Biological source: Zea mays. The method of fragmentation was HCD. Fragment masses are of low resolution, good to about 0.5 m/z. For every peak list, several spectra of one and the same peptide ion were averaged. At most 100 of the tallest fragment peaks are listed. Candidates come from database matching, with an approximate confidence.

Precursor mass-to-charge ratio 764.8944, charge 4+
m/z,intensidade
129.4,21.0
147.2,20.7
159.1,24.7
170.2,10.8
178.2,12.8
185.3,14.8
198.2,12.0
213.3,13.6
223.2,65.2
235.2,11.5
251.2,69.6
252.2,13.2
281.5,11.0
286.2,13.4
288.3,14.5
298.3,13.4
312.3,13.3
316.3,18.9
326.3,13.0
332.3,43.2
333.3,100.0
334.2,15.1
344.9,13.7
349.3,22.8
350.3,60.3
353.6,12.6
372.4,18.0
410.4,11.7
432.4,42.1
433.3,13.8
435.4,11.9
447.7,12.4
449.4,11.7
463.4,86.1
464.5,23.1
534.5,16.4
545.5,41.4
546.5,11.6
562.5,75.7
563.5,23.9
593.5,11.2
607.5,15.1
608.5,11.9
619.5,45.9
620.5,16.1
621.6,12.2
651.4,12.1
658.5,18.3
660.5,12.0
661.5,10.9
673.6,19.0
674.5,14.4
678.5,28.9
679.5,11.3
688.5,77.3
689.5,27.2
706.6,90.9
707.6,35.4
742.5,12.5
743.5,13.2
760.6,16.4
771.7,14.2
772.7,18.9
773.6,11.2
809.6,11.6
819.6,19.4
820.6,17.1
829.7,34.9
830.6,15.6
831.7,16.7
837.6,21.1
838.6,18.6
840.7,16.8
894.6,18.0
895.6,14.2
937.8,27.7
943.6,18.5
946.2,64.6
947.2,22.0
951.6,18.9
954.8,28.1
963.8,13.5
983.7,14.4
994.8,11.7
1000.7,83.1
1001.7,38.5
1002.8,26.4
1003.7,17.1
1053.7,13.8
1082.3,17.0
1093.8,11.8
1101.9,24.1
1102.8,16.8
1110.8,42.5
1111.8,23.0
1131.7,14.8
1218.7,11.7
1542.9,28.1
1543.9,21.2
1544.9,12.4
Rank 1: HIVLVGSMGGTNPNHPLNSMGNGNILVWK - very strong, 99%
Monoisotopic mass: 3055.5484 Da | Share of listed intensity explained: 67% | Bond coverage: 22 of 28 | Order taken from the database: H1-I2, T11-N12, P13-N14, P16-N18, G23-N24
Interpreted peaks:
333.3  y2
706.6  b7
463.4  b4
1000.7  y9
688.5  b7-H2O
562.5  b5
251.2  b2
223.2  a2
946.2  y17 2+
350.3  b3
619.5  b6
332.3  b3-H2O
1110.8  y21 2+
432.4  y3
545.5  y4
1001.7  y9 13C
707.6  b7 13C
829.7  y7
678.5  a7
954.8  b19-H2O 2+
1542.9  y14
159.1  immonium W
563.5  b5 13C
464.5  b4 13C
1543.9  y14 13C
837.6  b8
147.2  y1
819.6  b8-H2O
951.6  b10
316.3  y2-NH3
943.6  y8
658.5  y5
894.6  b9
1082.3  y20 2+
840.7  y15 2+
534.5  a5
760.6  precursor-H2O 4+
620.5  b6 13C
830.6  y7 13C
1131.7  y10
983.7  y9-NH3
433.3  y3 13C
1053.7  y19 2+
963.8  b19 2+
435.4  a4
1218.7  y11
809.6  a8
546.5  y4 13C